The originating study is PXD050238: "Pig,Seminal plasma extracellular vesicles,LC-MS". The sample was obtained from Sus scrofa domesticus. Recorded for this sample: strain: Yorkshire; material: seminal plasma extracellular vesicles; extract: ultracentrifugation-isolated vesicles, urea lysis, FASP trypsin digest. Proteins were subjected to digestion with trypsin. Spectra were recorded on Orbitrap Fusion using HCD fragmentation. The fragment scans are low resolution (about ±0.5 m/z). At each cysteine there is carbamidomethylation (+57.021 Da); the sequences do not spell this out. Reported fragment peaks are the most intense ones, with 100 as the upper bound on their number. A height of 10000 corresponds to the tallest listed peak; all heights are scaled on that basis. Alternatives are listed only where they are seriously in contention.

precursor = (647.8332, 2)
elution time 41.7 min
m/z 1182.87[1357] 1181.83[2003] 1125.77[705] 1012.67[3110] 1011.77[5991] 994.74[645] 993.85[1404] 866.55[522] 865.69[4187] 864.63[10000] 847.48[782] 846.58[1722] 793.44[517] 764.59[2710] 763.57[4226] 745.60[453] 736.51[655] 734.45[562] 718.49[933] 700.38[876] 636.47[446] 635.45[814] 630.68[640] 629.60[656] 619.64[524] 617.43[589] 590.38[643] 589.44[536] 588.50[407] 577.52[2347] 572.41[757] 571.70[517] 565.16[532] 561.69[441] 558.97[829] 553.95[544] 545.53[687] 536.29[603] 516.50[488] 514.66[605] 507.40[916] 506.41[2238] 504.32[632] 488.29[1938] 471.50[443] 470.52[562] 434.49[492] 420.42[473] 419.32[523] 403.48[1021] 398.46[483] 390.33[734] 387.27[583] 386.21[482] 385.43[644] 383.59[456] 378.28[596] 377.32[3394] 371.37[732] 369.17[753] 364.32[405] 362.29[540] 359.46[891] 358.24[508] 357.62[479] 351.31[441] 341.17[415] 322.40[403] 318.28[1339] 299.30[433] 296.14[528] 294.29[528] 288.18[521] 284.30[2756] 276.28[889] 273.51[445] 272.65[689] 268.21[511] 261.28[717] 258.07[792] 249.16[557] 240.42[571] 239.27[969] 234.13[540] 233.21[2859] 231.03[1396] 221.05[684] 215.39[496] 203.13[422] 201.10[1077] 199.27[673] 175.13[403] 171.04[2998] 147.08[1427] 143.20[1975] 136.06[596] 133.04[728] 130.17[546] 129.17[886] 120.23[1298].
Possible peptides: {"LGLFTDAAETEK": "99%"}
Calculated monoisotopic mass: 1293.6452 Da
Precursor error: +5.1 ppm
Share of listed intensity explained: 57%
Bonds covered: 10 of 11
From protein: Glycerol kinase 5 (GK5, A0A0B8RSW6)
Species: Sus scrofa
Observed mass: 1293.652 Da
Fragment assignments: [(120.23, "imm. F"), (129.17, "y1-H2O"), (143.20, "a2"), (147.08, "y1"), (171.04, "b2"), (276.28, "y2"), (284.30, "b3"), (359.46, "y3-H2O"), (377.32, "y3"), (378.28, "y3 isotope"), (403.48, "a4"), (488.29, "y4-H2O"), (506.41, "y4"), (507.40, "y4 isotope"), (577.52, "y5"), (629.60, "b6-H2O"), (718.49, "b7"), (745.60, "y7-H2O"), (763.57, "y7"), (764.59, "y7 isotope"), (846.58, "y8-H2O"), (864.63, "y8"), (865.69, "y8 isotope"), (1011.77, "y9"), (1012.67, "y9 isotope"), (1181.83, "y11"), (1182.87, "y11 isotope")]